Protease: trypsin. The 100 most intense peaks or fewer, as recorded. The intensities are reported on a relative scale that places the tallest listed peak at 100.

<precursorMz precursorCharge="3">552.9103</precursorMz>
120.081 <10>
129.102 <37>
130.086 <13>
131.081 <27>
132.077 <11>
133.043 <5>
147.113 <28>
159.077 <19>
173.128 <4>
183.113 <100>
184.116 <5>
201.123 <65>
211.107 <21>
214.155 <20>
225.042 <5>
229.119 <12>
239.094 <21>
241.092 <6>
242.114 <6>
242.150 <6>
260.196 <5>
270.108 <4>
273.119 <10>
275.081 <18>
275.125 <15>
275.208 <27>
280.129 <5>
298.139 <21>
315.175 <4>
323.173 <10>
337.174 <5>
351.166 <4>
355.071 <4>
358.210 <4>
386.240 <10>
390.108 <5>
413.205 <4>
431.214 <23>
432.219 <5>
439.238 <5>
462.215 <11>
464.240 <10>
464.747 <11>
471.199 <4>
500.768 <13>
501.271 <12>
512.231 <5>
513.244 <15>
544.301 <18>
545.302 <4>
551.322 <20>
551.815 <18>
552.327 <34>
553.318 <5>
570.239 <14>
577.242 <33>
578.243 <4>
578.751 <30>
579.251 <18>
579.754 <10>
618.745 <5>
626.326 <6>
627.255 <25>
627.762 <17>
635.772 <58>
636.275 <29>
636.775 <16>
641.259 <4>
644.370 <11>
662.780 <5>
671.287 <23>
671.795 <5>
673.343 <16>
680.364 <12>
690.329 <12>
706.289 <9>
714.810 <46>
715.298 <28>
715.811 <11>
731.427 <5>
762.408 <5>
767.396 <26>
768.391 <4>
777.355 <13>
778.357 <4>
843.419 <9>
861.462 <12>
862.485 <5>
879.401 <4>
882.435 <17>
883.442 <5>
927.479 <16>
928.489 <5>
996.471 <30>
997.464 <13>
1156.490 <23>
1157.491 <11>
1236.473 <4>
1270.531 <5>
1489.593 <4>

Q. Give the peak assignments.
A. 147.113 (y1) | 275.208 (y2) | 680.364 (y5) | 767.396 (y6) | 882.435 (y7) | 996.471 (y8) | 1156.490 (y9) | 578.751 (y9^2) | 1270.531 (y10) | 635.772 (y10^2) | 671.287 (y11^2) | 714.810 (y12^2) | 229.119 (b2) | 129.102 (y1-H2O) | 130.086 (y1-NH3) | 386.240 (y3-H2O) | 570.239 (y9-NH3^2) | 627.255 (y10-NH3^2) | 662.780 (y11-NH3^2) | 706.289 (y12-NH3^2) | 211.107 (b2-H2O) | 298.139 (b3-H2O) | 201.123 (a2) | 131.081 (internal SA-CO) | 159.077 (internal SA) | 273.119 (internal SAN) | 275.081 (internal NC[+57.0215]) | 390.108 (internal C[+57.0215]ND) | 120.081 (imm(F)) | 133.043 (imm(C(cam))) | 579.251 (y9^2 iso1) | 579.754 (y9^2 iso2) | 627.762 (y10-NH3^2 iso1) | 636.275 (y10^2 iso1) | 636.775 (y10^2 iso2) | 671.795 (y11^2 iso1) | 883.442 (y7 iso1) | 1157.491 (y9 iso1)

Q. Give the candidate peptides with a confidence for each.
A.
- EVSANC[+57.0215]NDSEFEKK	99%

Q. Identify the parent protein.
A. Anthranilate synthase component 1 (B0X64_03990, A0A4Y4XKW8, Helicobacter pylori), residues 222 to 235.

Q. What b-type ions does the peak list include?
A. b2.

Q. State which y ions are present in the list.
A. y1, y2, y5, y6, y7, y8, y9, y10, y11 and y12.